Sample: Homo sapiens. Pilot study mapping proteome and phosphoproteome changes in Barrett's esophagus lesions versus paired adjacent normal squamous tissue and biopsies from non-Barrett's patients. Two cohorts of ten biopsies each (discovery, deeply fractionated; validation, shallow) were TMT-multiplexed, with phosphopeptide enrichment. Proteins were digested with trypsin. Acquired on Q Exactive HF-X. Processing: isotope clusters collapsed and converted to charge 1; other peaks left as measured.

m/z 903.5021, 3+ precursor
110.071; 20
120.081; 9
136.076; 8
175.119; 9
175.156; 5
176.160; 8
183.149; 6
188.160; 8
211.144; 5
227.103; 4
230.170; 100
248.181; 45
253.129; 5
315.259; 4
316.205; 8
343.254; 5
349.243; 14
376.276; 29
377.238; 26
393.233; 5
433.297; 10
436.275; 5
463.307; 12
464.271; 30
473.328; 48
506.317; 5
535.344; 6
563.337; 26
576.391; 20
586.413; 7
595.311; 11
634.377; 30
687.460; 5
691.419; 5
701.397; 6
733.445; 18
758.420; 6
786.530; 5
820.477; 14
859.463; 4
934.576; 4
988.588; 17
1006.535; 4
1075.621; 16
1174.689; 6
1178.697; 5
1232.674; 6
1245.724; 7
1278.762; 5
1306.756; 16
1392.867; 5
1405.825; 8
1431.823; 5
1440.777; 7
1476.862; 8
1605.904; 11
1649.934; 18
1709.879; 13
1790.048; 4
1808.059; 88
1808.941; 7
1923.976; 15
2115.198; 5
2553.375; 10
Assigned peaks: y1 376.276 | y2 473.328 | y3 586.413 | y4 687.460 | y5 786.530 | b1 377.238 | b2 464.271 | b3 595.311 | a1 349.243 | a2 436.275 | imm F 120.081 | tag ion 230.170
Sequence: (+229.16)-FSMPGFK(+229.16)GEGPDVDVTLPK(+229.16), probability 0.90
Chemical formula: C116[13C]12H201N24[15N]3O34S | Theoretical neutral mass: 2707.4864 Da | Intensity explained: 32% | Bonds covered: 8 of 18 | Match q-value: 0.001 | Taxon: Homo sapiens | Measured neutral mass: 2707.484 Da